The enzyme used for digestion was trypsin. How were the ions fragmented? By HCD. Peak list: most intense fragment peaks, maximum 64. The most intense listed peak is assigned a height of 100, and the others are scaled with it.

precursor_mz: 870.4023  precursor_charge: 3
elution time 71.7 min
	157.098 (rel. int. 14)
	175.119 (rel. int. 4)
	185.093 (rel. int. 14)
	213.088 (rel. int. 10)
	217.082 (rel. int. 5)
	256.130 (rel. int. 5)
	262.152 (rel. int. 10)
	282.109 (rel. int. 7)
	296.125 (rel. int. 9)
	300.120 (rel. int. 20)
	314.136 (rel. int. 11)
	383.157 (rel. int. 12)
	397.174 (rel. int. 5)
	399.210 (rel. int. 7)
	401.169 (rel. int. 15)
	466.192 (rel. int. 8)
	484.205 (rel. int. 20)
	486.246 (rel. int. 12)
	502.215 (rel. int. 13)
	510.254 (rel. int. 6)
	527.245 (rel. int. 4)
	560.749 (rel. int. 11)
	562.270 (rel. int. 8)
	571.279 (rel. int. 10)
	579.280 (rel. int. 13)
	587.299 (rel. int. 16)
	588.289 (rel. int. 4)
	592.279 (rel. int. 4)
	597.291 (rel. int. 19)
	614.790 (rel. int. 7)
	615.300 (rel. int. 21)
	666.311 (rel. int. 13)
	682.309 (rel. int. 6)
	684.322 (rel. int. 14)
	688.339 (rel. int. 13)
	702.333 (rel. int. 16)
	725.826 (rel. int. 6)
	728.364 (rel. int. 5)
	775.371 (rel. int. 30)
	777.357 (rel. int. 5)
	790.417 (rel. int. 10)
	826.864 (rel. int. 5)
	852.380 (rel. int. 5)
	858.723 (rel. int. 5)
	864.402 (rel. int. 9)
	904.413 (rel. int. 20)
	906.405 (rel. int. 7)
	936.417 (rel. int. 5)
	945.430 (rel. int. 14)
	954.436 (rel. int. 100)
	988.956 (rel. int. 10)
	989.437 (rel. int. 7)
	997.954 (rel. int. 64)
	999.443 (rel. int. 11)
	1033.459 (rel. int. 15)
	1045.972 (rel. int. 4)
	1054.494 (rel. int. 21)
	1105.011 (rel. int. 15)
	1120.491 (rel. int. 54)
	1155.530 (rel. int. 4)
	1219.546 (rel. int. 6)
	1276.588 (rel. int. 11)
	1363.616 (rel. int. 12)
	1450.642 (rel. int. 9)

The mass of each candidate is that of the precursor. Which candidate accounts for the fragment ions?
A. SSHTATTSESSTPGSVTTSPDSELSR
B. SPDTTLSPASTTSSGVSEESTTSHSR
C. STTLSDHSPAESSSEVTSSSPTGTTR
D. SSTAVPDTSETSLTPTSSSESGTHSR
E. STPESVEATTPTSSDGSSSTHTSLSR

Candidate B, SPDTTLSPASTTSSGVSEESTTSHSR. Matches (b and y ions) = 2 for A, 28 for B, 2 for C, 4 for D and 4 for E.

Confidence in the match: very strong
Peak assignments:
y19^2: 954.436
y20^2: 997.954
y10: 1120.491
y7: 775.371
b6: 615.300
y21^2: 1054.494
b3: 300.120
y8: 904.413
b5-H2O: 484.205
b6-H2O: 597.291
b7: 702.333
y22^2: 1105.011
b4: 401.169
y9: 1033.459
y19-H2O^2: 945.430
b7-H2O: 684.322
b2: 185.093
a2: 157.098
b5: 502.215
y6: 688.339
b4-H2O: 383.157
y4: 486.246
y13: 1363.616
y10^2: 560.749
internal PDT: 314.136
y12: 1276.588
y20-H2O^2: 988.956
y2: 262.152
internal PD: 213.088
y14: 1450.642
internal PDT-H2O: 296.125
precursor-H2O^3: 864.402
y3: 399.210
b3-H2O: 282.109
y20-NH3^2: 989.437
y14^2: 725.826
y11: 1219.546
y13^2: 682.309
internal SPA: 256.130
internal DT: 217.082
y16^2: 826.864
y21-NH3^2: 1045.972
y1: 175.119
y23^2: 1155.530